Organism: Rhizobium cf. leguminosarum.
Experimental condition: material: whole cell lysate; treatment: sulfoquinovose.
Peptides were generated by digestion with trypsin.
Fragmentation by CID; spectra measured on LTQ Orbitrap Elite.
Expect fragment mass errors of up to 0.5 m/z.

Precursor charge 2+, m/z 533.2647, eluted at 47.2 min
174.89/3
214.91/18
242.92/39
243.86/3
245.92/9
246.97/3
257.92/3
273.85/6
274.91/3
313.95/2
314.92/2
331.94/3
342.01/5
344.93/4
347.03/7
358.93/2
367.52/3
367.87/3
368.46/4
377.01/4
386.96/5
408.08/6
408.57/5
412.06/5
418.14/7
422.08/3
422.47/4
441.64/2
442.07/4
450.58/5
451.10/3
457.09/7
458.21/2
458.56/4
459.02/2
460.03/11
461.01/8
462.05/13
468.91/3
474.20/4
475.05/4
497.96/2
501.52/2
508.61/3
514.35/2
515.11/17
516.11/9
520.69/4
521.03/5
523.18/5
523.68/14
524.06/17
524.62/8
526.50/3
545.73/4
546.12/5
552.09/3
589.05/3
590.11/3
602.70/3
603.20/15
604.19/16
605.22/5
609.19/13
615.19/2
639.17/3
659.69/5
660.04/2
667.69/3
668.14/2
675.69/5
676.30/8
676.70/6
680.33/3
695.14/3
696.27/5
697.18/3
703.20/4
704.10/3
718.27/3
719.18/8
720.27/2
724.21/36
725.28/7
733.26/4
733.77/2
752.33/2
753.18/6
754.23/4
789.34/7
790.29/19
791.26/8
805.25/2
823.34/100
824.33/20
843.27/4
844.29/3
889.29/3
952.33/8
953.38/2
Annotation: 245.92 (y2 +AR); 347.03 (y3 +T); 462.05 (y4 +D); 609.19 (y5 +F); 724.21 (y6 +D); 823.34 (y7 +V); 952.33 (y8 +E); 242.92 (b2 +IE); 342.01 (b3 +V); 457.09 (b4 +D); 604.19 (b5 +F); 719.18 (b6 +D); 805.25 (y7-H2O); 214.91 (a2); 524.06 (parent-H2O^2+); 458.21 (b4 M+1); 605.22 (b5 M+1); 720.27 (b6 M+1); 725.28 (y6 M+1); 824.33 (y7 M+1); 953.38 (y8 M+1)
Peptide matches:
1. IEVDFDTAR | 0.99
Modifications: none
Chemical formula: C46H72N12O17
Precursor mass error: +0.9 ppm
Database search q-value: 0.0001
Precursor neutral mass: 1064.515 Da
Order not shown by the fragments: A8-R9